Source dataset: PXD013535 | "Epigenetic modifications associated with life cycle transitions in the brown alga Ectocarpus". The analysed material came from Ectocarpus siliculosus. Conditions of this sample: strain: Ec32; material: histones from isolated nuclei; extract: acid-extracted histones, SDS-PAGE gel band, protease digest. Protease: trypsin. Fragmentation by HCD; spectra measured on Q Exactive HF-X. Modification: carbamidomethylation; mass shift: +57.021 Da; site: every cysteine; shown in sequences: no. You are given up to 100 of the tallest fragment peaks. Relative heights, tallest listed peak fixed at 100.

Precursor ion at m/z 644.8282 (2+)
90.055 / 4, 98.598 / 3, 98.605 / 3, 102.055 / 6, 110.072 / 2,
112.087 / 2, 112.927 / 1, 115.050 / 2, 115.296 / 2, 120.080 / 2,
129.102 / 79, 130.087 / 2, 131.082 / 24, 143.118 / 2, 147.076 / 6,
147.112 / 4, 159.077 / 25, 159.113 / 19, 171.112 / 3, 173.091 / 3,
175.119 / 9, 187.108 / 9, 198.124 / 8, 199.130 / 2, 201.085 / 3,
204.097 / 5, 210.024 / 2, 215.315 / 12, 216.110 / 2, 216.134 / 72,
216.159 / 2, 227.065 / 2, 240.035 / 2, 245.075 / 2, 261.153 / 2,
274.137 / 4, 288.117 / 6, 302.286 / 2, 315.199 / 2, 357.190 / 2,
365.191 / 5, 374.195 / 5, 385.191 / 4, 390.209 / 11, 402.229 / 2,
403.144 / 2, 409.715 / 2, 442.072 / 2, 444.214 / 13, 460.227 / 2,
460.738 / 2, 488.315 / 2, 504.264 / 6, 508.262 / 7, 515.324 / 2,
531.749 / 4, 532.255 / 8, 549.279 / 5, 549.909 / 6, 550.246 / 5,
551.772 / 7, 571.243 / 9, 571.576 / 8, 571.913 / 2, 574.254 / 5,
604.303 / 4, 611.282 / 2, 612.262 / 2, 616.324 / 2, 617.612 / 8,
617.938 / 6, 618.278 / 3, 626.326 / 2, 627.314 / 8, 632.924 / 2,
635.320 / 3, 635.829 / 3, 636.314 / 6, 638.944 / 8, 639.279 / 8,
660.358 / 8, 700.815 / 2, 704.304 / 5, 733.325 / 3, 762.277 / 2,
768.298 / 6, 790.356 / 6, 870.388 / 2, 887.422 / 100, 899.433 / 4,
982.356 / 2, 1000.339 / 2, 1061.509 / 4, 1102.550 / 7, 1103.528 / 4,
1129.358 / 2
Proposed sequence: SVSKPGEVDQSR
P(correct): 99%
Modifications: none
Elemental formula: C52H89N17O21
Calculated mass: 1287.6419 Da
Matched intensity: 31%
Backbone bonds with an ion: 6 of 11
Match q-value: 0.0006
Order not shown by the fragments: S1-V2, P5-E7, V8-D9, Q10-S11
What each peak is: 102.055 (imm(E)), 112.087 (imm(R-NH3)), 159.113 (a2), 175.119 (y1), 187.108 (b2), 274.137 (b3), 390.209 (y3), 402.229 (b4), 444.214 (y8++), 508.262 (y9++), 551.772 (y10++), 604.303 (y5), 635.829 (precursor-H2O++), 636.314 (precursor-NH3++), 870.388 (y8-NH3), 887.422 (y8), 1102.550 (y10)